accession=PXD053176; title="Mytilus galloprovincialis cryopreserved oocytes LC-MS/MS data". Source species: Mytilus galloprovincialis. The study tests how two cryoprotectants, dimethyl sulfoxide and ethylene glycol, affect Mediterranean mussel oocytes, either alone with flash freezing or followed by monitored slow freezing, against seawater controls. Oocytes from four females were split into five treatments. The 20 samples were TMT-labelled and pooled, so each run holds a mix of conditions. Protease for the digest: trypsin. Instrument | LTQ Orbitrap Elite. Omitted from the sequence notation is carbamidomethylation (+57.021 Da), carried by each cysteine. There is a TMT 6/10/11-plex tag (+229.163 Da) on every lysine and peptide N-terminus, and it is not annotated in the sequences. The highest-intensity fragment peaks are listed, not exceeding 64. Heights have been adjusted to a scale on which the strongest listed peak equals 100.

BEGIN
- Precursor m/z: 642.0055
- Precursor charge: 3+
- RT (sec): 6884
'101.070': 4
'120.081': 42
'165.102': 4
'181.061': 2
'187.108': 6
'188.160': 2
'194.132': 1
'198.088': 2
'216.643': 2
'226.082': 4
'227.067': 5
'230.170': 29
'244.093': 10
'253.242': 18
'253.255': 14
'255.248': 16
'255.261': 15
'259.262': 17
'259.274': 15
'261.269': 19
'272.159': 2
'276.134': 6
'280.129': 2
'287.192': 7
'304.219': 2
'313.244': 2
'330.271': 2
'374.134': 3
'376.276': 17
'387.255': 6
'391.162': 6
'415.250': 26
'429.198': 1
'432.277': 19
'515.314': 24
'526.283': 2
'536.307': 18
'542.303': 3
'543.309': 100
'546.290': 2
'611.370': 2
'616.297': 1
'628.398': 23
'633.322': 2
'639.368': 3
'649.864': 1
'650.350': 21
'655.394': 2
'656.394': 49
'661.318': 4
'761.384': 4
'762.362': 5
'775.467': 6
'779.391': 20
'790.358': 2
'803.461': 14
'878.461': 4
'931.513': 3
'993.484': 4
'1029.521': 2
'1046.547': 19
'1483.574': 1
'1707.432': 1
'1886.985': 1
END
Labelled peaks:
y_1 +K 376.276
y_2 +C 536.307
y_3 +N 650.350
y_4 +E 779.391
y_5 +V 878.461
y_6 +D 993.484
b_1 +G 287.192
b_2 +Q 415.250
b_3 +Q 543.309
b_4 +I 656.394
b_5 +F 803.461
b_6 +Q 931.513
b_7 +D 1046.547
y_3-NH3 633.322
y_4-H2O 761.384
y_4-NH3 762.362
b_3-NH3 526.283
b_4-NH3 639.368
b_7-NH3 1029.521
a_2 387.255
a_3 515.314
a_4 628.398
a_5 775.467
internal-QD 244.093
internal-FQ 276.134
internal-FQD 391.162
imm(Q) 101.070
imm(F) 120.081
intact tag 230.170
Best hit: GQQIFQDVENCK
Confidence: 99%
PTMs: only the fixed ones; Formula: C77[13C]8H136N20[15N]2O26S; Calculated monoisotopic mass: 1922.9926 Da; Precursor mass error: +1.1 ppm; Explained intensity: 71%; Bonds covered: 11 of 11; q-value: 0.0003; Order taken from the database: none